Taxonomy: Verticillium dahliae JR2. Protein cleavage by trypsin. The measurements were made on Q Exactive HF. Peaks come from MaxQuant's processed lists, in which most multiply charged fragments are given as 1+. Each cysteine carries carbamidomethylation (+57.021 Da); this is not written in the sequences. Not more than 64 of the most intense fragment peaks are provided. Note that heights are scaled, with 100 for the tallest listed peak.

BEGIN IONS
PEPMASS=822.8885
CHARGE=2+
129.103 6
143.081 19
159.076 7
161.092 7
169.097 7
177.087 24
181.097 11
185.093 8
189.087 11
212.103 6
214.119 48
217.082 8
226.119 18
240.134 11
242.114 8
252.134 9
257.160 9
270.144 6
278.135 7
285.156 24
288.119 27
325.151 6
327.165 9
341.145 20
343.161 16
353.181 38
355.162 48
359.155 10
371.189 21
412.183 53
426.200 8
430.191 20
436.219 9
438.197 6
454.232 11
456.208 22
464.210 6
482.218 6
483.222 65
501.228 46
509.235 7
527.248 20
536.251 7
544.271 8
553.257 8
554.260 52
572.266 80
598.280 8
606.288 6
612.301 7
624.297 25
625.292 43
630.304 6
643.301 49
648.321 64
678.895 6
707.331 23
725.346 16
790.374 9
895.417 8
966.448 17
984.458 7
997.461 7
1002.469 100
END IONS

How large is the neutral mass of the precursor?
1643.762 Da; that is (m/z − 1.00728) times 2.

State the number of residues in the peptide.
Residues: 19.

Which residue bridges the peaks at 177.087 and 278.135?
They sit 101.048 apart, and that matches threonine (T) (residue mass 101.048).

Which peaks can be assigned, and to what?
y2 177.087; y3 278.135; y7 648.321; y11 1002.469; b2 143.081; b3 214.119; b4 285.156; b6 501.228; b7 572.266; b8 643.301; b12 997.461; y2-H2O 159.076; y7-H2O 630.304; y11-H2O 984.458; b6-H2O 483.222; b7-H2O 554.260; b8-H2O 625.292; a4 257.160; a7 544.271; internal TS-CO 161.092; internal AP 169.097; internal TS 189.087; internal SE 217.082; internal APG 226.119; internal AAP 240.134; internal PTA-H2O 252.134; internal PTA 270.144; internal ASE 288.119; internal PGAE 355.162; internal AASE 359.155; internal PTAT 371.189; internal PGAEPT 553.257

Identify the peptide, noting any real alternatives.
AAAASEAAPGAEPTATTSA
How sure: very high
Other contenders: none found

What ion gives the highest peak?
m/z 1002.469 is due to y11, that is, the last 11 residues (PGAEPTATTSA), charge 1+.

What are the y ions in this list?
y2, y3, y7 and y11.